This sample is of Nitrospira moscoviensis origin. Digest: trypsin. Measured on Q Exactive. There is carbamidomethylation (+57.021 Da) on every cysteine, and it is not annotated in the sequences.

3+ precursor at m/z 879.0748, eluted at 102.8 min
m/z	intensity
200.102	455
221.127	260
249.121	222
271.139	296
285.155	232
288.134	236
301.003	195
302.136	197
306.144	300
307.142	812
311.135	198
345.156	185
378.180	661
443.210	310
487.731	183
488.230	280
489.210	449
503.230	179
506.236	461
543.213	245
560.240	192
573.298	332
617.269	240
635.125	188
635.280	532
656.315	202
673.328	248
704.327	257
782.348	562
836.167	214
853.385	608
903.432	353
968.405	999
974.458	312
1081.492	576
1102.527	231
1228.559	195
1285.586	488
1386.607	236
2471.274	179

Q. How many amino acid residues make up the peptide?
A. It contains 24 residues.

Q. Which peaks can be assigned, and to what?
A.
- y2 +CK, 307.14
- y3 +A, 378.18
- y4 +Q, 506.24
- y5 +E, 635.28
- y6 +F, 782.35
- y7 +A, 853.39
- y8 +D, 968.41
- y9 +L, 1081.49
- y10 +F, 1228.56
- y11 +G, 1285.59
- b3 +VAN, 285.16
- b5 +M(ox)G, 489.21
- b6 +A, 560.24
- b7 +L, 673.33
- b9 +TE, 903.43
- b10 +A, 974.46
- b11 +Q, 1102.53
- y4-H2O, 488.23
- y5-H2O, 617.27
- b6-NH3, 543.21
- b7-NH3, 656.32
- internal AQ, 200.10
- internal FT-CO, 221.13
- internal FT, 249.12
- internal FTG-H2O, 288.13
- internal TEA, 302.14
- internal FTG, 306.14

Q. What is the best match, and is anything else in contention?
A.
1. VANM(ox)GALTEAQFTGFLDAFEQACK | 99%

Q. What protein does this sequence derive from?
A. 2-aminoethylphosphonate--pyruvate transaminase (phnW, A0A0K2G858), residues 335 to 358.

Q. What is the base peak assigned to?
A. Peak m/z 968.405 -> y8: the last 8 residues (DAFEQACK), charge 1+.